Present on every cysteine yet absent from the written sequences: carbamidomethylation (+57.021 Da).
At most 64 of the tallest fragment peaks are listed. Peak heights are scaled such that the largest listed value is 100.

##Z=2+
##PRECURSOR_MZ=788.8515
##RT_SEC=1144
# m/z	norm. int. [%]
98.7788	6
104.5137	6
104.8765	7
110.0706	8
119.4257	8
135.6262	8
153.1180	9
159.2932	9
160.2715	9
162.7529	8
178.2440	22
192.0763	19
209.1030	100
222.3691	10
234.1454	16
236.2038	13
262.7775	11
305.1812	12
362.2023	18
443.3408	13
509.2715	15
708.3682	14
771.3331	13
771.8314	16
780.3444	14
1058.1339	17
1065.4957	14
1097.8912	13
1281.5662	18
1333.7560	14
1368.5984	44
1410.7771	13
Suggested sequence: AHSTDNQDQAFGASK - 99%
Precursor mass error: -1.8 ppm
Bond coverage: 8 of 14
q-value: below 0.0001
Precursor neutral mass: 1575.688 Da
Explained peaks:
110.07: imm. H
209.10: b2
234.15: y2
305.18: y3
362.20: y4
509.27: y5
708.37: y7
780.34: p-NH3++
1065.50: y10
1281.57: y12
1368.60: y13

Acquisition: This sample is of Prevotella intermedia ATCC 25611 = DSM 20706 origin. Experimental condition: strain: ATCC 25611; medium: brain-heart infusion and tryptic soy broth with hemin, vitamin K and cysteine; time: 24 h growth. The digesting enzyme was trypsin. Acquisition was done on Orbitrap Fusion Lumos.